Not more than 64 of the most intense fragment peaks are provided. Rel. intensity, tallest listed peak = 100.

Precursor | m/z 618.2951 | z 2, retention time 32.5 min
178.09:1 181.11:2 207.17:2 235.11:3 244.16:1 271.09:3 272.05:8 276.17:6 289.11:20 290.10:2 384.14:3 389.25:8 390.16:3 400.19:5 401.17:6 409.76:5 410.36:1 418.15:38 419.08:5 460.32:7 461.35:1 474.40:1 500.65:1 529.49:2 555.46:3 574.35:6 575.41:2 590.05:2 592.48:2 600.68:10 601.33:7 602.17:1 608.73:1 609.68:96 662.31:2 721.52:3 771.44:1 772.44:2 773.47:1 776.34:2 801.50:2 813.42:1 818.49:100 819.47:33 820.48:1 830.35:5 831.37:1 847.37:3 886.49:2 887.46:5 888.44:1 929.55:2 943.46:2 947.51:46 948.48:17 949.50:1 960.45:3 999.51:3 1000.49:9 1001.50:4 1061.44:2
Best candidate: C(cam)QEPFNALTR
Conf.: 99%
Formula: C52H82N16O17S; Calculated monoisotopic mass: 1234.5765 Da; Precursor mass error: -0.7 ppm; Intensity explained: 84%; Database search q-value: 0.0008; Order not fixed by the main ion series: C1-Q2, T9-R10
Assigned peaks:
818.49 y7
609.68 p-H2O++
947.51 y8
418.15 b3
819.47 y7 iso1
289.11 b2
948.48 y8 iso1
389.25 y3
272.05 b2-NH3
460.32 y4
401.17 b3-NH3
276.17 y2
574.35 y5
400.19 b3-H2O
409.76 y7++
830.35 b7-NH3
419.08 b3 iso1
271.09 b2-H2O
847.37 b7
960.45 b8
721.52 y6
776.34 b6
943.46 b8-NH3
575.41 y5 iso1
662.31 b5
831.37 b7-NH3 iso1
461.35 y4 iso1

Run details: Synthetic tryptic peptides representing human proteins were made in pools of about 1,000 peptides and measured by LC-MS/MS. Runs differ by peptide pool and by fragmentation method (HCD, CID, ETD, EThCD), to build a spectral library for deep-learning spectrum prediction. Sample conditions: run type: standard; material: synthetic tryptic peptide pool. Note that the data were acquired on Orbitrap Fusion ETD with CID fragmentation. Fragment masses are of low resolution, good to about 0.5 m/z. Source: synthetic peptides.